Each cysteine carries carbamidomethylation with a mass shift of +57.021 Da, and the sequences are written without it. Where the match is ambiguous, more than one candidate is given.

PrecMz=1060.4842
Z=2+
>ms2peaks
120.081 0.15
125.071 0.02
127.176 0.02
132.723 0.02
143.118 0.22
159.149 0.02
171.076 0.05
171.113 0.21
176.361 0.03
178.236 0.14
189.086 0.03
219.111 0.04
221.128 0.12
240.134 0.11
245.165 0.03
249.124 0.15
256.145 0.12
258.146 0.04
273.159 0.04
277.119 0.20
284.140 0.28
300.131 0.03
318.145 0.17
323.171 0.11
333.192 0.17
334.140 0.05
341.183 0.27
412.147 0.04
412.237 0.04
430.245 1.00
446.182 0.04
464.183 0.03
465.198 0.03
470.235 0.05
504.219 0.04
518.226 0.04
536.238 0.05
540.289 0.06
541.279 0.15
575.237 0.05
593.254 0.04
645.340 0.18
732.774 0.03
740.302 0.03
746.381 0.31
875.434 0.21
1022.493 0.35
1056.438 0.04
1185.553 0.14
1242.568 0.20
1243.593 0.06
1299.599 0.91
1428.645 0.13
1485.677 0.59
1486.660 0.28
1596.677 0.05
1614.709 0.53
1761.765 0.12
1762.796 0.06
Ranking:
1. AVSTFEGEGGYFETSQPWK (99%)
Calculated monoisotopic mass: 2118.9535 Da
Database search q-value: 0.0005
From protein: Uncharacterized protein LOC113495595 isoform X1 (LOC113495595, A0A7E5VPD6)
Protein's organism: Trichoplusia ni
Precursor neutral mass: 2118.954 Da
Termini: one end was not made by the enzyme
Peak annotations:
| m/z | ion |
|---|---|
| 120.081 | F immonium |
| 143.118 | a2 |
| 171.076 | internal ST-18 |
| 171.113 | b2 |
| 189.086 | internal ST |
| 221.128 | internal TF-28 |
| 240.134 | b3-18 |
| 249.124 | internal TF |
| 256.145 | internal PW-28 |
| 258.146 | b3 |
| 277.119 | internal FE |
| 284.140 | internal PW |
| 333.192 | y2 |
| 334.140 | internal FEG |
| 341.183 | b4-18 |
| 412.237 | y3-18 |
| 430.245 | y3 |
| 465.198 | internal STFE |
| 540.289 | y4-18 |
| 541.279 | y4-17 |
| 645.340 | y5 |
| 746.381 | y6 |
| 875.434 | y7 |
| 1022.493 | y8 |
| 1185.553 | y9 |
| 1242.568 | y10 |
| 1299.599 | y11 |
| 1428.645 | y12 |
| 1485.677 | y13 |
| 1596.677 | y14-18 |
| 1614.709 | y14 |
| 1761.765 | y15 |

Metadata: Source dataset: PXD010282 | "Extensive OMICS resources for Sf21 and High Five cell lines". Species listed for the study: Spodoptera frugiperda and Trichoplusia ni. Recorded for this sample: strain: High Five; material: cells; extract: tryptic peptides, high pH reversed-phase prefractionated; method: MaxQuant Andromeda peak list, HCD FTMS. The digesting enzyme was trypsin. Charge deconvolution was applied to those fragments whose charge was readable.